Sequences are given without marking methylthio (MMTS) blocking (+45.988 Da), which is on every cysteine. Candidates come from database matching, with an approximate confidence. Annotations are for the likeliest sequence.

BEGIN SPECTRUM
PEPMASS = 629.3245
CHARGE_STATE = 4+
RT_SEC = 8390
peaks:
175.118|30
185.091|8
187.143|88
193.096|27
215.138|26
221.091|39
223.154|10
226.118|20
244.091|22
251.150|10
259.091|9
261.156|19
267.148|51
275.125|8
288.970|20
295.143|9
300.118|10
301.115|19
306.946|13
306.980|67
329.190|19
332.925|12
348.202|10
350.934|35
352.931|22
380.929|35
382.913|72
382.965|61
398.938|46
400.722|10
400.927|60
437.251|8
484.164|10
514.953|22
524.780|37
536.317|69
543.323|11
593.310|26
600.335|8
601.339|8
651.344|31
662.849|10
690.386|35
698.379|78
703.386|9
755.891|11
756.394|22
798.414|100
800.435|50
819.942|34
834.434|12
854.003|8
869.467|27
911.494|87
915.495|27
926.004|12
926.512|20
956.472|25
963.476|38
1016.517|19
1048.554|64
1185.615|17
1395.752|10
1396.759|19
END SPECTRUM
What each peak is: 175.118 [y1], 193.096 [a2], 221.091 [b2], 301.115 [int GNE], 348.202 [int PIH], 437.251 [y3], 524.780 [y8++], 536.317 [y4], 593.310 [y9++], 651.344 [y5], 698.379 [y11++], 755.891 [y12++], 798.414 [y6], 819.942 [y13++], 869.467 [y14++], 911.494 [y7], 926.004 [y15++], 926.512 [y15++ 13C], 1048.554 [y8], 1185.615 [y9], 1395.752 [y11]
Call: YGNEEALVKDPIHHLFDVYVR (99%)
Modifications: none | Molecular formula: C116H172N30O33 | Error: -0.6 ppm | Explained intensity: 41% | Taxon: Saccharomyces cerevisiae | Measured neutral mass: 2513.269 Da

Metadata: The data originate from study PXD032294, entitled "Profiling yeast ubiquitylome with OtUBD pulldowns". Source organism: Saccharomyces cerevisiae. The study tests an affinity resin built from a high-affinity ubiquitin-binding domain (OtUBD) for enriching ubiquitylated proteins from budding yeast lysates. One experiment compares OtUBD resin with a control resin under native and denaturing lysis. A second compares OtUBD-enriched ubiquitylomes of wild-type yeast with E3 ligase deletion strains (bre1Δ, pib1Δ) by label-free quantitation. Sample conditions: material: whole cell lysate, affinity pulldown eluate; medium: YPD; time: mid-exponential phase. The proteins underwent trypsin digestion. The instrument in this experiment was Q Exactive.